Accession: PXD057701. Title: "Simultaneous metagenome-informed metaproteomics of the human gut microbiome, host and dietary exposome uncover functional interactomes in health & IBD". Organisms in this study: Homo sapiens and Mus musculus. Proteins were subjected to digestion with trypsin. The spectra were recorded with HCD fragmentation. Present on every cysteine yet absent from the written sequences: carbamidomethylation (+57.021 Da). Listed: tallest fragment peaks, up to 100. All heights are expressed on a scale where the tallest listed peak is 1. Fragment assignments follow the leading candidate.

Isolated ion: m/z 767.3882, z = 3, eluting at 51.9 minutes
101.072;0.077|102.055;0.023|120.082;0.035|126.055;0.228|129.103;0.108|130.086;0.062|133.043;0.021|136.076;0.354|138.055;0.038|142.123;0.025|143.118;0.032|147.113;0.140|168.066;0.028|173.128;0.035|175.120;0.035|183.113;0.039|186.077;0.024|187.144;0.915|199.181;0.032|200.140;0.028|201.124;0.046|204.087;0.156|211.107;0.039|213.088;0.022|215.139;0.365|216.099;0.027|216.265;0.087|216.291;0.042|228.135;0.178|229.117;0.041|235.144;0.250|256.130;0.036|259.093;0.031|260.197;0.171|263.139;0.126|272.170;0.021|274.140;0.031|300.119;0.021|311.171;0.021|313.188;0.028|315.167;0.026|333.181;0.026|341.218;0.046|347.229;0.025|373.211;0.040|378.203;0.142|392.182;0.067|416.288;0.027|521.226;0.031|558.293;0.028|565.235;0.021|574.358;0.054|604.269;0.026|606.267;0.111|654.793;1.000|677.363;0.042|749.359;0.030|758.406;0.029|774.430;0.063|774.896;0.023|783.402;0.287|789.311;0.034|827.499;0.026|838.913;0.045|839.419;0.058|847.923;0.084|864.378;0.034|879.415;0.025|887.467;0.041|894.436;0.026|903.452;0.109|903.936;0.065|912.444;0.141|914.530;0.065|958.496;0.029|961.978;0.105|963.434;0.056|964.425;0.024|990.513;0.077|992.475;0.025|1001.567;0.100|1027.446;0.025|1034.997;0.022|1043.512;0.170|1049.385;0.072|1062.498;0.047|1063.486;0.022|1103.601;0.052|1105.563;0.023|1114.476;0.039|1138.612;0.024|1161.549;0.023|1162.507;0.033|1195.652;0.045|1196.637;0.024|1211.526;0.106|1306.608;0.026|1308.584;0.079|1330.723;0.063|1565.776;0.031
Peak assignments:
147.113: y1 +K
260.197: y2 +I
416.288: y4 +GV
574.358: y6 +SA
827.499: y9 +GPV
914.530: y10 +S
1001.567: y11 +S
1138.612: y12 +H
1195.652: y13 +G
677.363: y15(2+) +SA
783.402: y17(2+) +PD
847.923: y18(2+) +E
912.444: y19(2+) +E
961.978: y20(2+) +V
1043.512: y21(2+) +Y
215.139: b2 +TI
378.203: b3 +Y
129.103: y1-18
130.086: y1-17
774.896: y17-17(2+)
838.913: y18-18(2+)
903.936: y19-17(2+)
1034.997: y21-17(2+)
187.144: a2
201.124: int VE-28
211.107: int VE-18
213.088: int PD
216.099: int SAG
228.135: int AGV
229.117: int VE
235.144: int YV-28
259.093: int EE
263.139: int YV
300.119: int PDS
315.167: int VSAG
341.218: int AGVI
392.182: int YVE
521.226: int YVEE
565.235: int PDSAGH
102.055: imm. E
136.076: imm. Y
839.419: y18-18(2+) iso1
ID: TIYVEEPDSAGHSSGPVSAGVIK
Probability correct: 99%
Modifications: none
Calculated monoisotopic mass: 2299.1332 Da
Error: +4.2 ppm
Cleavages seen: 15 of 22
Organism: Mus musculus
Observed mass: 2299.143 Da